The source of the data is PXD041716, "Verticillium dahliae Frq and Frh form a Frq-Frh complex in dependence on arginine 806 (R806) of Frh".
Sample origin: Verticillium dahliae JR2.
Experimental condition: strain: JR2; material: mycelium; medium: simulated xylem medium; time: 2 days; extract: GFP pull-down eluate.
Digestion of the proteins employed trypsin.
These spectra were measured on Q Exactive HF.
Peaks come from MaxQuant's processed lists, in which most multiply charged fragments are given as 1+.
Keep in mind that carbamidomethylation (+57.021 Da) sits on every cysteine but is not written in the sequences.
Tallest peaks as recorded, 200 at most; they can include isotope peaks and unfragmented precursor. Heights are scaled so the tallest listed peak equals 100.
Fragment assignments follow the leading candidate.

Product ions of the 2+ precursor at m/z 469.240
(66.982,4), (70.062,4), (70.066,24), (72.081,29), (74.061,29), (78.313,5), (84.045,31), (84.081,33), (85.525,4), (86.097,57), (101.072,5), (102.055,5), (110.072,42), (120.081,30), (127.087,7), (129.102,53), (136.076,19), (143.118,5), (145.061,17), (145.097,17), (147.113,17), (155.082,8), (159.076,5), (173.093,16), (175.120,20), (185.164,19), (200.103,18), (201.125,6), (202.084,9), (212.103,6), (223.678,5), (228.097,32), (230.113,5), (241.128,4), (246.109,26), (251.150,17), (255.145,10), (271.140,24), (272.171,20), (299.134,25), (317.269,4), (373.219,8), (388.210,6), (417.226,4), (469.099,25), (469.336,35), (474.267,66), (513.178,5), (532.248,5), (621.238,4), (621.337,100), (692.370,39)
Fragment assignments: 175.120 [y1], 272.171 [y2], 373.219 [y3], 474.267 [y4], 621.337 [y5], 692.370 [y6], 145.061 [b2], 246.109 [b3], 255.145 [y2-NH3], 388.210 [y7-H2O++], 228.097 [b3-H2O], 299.134 [b4-H2O], 145.097 [internal TA-CO], 155.082 [internal TA-H2O], 159.076 [internal GT], 173.093 [internal TA], 212.103 [internal GTA-H2O], 230.113 [internal GTA], 70.066 [imm P], 74.061 [imm T], 120.081 [imm F]
Top candidate: SGTAFTTPR
Reliability: very high, 99%
PTMs: none | Monoisotopic mass: 936.4665 Da | Explained intensity: 50% | Bond coverage: 7 of 8 | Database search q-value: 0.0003 | Precursor neutral mass: 936.465 Da | Cleavage: one end was not made by the enzyme | Residues the ladder does not order: S1-G2